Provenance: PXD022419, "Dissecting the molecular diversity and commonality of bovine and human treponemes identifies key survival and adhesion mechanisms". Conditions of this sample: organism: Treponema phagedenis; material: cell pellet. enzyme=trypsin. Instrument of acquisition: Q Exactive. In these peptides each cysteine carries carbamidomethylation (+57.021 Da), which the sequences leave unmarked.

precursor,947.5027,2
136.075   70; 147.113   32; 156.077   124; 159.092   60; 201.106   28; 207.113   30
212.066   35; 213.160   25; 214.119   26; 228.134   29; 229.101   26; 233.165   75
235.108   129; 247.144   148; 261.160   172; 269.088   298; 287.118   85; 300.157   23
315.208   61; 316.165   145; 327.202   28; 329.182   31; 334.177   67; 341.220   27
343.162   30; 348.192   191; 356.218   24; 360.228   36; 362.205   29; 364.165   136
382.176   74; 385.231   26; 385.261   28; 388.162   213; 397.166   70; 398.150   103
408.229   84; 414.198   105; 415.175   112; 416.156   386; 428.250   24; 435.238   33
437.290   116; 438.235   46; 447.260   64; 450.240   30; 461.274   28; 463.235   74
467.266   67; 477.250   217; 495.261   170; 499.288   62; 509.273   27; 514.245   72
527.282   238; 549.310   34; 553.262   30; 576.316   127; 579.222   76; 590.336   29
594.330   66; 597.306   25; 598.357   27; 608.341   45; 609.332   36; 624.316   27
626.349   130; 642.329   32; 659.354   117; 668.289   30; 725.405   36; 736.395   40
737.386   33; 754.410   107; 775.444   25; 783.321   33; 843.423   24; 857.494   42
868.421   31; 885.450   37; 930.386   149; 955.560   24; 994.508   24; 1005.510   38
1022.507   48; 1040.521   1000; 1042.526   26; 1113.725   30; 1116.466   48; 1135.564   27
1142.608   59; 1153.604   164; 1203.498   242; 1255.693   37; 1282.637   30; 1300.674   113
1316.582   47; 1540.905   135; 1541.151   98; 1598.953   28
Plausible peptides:
1. VFSFLFIPTTNLVQMH | 99%
Chemical formula: C91H136N20O22S
Calculated mass: 1892.9859 Da
Precursor mass error: +2.6 ppm
Share of listed intensity explained: 46%
Backbone bonds with an ion: 9 of 15
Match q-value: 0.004
Protein: Lipoprotein (FUT82_13940, A0A0B7GWM5)
Precursor neutral mass: 1892.991 Da
Specificity: one end was not made by the enzyme
Fragment annotation: {"y9": 1040.521, "int(PTTNL)": 527.282, "int(SFL)": 348.192, "int(FSFL)": 495.261, "y10": 1153.604, "b2": 247.144, "b3-H2O": 316.165, "int(FSF-H2O)": 364.165, "int(PTTNLV)": 626.349, "b5-H2O": 576.316, "y1": 156.077, "y11": 1300.674, "y3": 415.175, "int(PTTN)": 414.198, "y3-NH3": 398.150, "y2": 287.118, "int(FLF)": 408.229, "int(FSF)": 382.176, "b4-H2O": 463.235, "y4": 514.245, "y3-H2O": 397.166, "b3": 334.177, "b5": 594.330, "y9-H2O": 1022.507, "y11-NH3(2+)": 642.329, "int(TNL)": 329.182, "int(NLV)": 327.202, "int(LVQ)": 341.220, "int(TNLV)": 428.250, "int(PTT)": 300.157}